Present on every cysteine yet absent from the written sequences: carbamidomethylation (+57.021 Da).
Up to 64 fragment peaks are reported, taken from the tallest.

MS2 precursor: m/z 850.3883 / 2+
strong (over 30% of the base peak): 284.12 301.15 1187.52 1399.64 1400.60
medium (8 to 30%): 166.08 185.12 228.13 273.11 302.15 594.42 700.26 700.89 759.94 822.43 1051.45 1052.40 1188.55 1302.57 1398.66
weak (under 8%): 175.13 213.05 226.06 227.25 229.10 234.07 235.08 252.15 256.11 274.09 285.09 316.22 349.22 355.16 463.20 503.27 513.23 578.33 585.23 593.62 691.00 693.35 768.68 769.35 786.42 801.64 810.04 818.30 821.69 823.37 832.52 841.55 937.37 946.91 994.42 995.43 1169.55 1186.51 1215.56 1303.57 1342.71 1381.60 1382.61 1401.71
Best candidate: YHPDK(+8.01)GGDEVMFMR(+10.01)
Confidence: secure, 99%
Modified residues: a heavy SILAC label on K5 and a heavy SILAC label on R14
Molecular formula: C61[13C]12H108N14[15N]6O22S2
Theoretical neutral mass: 1698.7613 Da
Share of listed intensity explained: 69%
Bond coverage: 11 of 13
From protein: Translocation protein SEC63 homolog (SEC63, Q9UGP8)
Protein's organism: Homo sapiens
Measured neutral mass: 1698.762 Da
Order not shown by the fragments: Y1-H2, V10-M11
Matched peaks: 1399.64 y12, 301.15 b2, 1400.60 y12 13C, 1187.52 y10, 1051.45 y9, 273.11 a2, 700.26 y12(2+), 594.42 y4 or y10(2+), 822.43 y6, 1188.55 y10 13C, 1052.40 y9 13C, 759.94 y13-H2O(2+), 185.12 y1, 1302.57 y11, 693.35 y5, 994.42 y8, 1381.60 y12-H2O, 841.55 p-H2O(2+), 1303.57 y11 13C, 937.37 y7, 995.43 y8 13C, 463.20 y3, 823.37 y6 13C, 513.23 b4, 316.22 y2, 1169.55 y10-H2O

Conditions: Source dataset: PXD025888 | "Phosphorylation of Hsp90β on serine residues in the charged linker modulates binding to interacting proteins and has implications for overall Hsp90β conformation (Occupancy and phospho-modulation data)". Derived from Homo sapiens. The measurements were made on Orbitrap Fusion. Fragment masses are of low resolution, good to about 0.5 m/z.